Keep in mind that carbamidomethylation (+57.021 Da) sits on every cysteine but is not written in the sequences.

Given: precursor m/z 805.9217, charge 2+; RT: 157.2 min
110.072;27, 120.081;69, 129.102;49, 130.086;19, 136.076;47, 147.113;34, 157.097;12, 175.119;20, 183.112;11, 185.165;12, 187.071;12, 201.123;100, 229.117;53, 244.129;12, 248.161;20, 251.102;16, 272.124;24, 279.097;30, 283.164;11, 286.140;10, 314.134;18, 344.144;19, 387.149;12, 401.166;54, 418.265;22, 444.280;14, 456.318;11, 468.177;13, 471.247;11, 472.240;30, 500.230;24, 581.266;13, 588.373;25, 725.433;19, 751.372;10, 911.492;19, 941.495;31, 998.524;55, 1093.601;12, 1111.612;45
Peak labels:
y1	147.113
y2	248.161
y4	418.265
y6	588.373
y7	725.433
y9	911.492
y10	998.524
y11	1111.612
b2	229.117
b3	344.144
b4	401.166
b5	500.230
y1-H2O	129.102
y1-NH3	130.086
y11-H2O	1093.601
a2	201.123
a5	472.240
int. GV	157.097
int. GE	187.071
int. DGV	272.124
int. LDG	286.140
imm H	110.072
Shortlist:
#1 DLDGVISGEHGIGLTK (confidence 0.99)
Mods: none | Formula: C69H115N19O25 | Precursor error: -1.4 ppm | Matched intensity: 66% | Protein match: PF12447 family protein (L490_4310, A0ABR4RJ94) | Position in protein: 750-765 | Taxon: Bordetella bronchiseptica | Observed mass: 1609.829 Da | Stretches of unproven order: D1-L2, G8-E9, G11-I12, G13-L14

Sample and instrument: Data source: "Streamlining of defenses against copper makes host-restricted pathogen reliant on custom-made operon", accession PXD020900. The sample was obtained from Bordetella bronchiseptica. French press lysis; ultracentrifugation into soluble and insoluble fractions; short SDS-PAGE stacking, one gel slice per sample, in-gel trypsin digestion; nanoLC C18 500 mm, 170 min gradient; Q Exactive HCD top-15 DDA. Recorded for this sample: material: cells; medium: Stainer-Scholte medium. For digestion, trypsin was used. Acquisition was done on Q Exactive.